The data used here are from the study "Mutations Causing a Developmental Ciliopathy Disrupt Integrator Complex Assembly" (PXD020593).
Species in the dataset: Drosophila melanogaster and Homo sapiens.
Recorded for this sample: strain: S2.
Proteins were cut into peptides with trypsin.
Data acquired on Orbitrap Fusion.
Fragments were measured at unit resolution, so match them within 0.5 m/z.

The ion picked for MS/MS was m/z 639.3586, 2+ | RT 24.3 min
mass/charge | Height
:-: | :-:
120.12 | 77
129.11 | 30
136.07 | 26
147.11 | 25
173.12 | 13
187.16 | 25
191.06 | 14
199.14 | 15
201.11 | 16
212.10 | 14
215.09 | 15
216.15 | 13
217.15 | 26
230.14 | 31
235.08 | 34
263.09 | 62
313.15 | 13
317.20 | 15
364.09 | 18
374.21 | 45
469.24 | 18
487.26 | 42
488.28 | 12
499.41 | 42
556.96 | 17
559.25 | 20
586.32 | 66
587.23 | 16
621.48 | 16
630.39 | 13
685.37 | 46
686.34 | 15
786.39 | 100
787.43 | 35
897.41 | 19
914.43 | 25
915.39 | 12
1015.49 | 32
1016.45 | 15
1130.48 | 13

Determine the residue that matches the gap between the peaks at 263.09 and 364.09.
Spacing 101.00 -> threonine (T), residue mass 101.05.

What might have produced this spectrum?
FDTQTVVLGGIK
Match confidence: 99%

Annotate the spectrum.
y8 (786.39) | y6 (586.32) | b2 (263.09) | y7 (685.37) | y4 (374.21) | y10-H2O++ (499.41) | y5 (487.26) | y8 isotope (787.43) | a2 (235.08) | y10 (1015.49) | y1-H2O (129.11) | y1 (147.11) | y9 (914.43) | y9-NH3 (897.41) | b3 (364.09) | y5-H2O (469.24) | y11-H2O++ (556.96) | y6 isotope (587.23) | y7 isotope (686.34) | y3 (317.20) | y10 isotope (1016.45) | prec-H2O++ (630.39) | y11 (1130.48) | y9 isotope (915.39) | y5 isotope (488.28)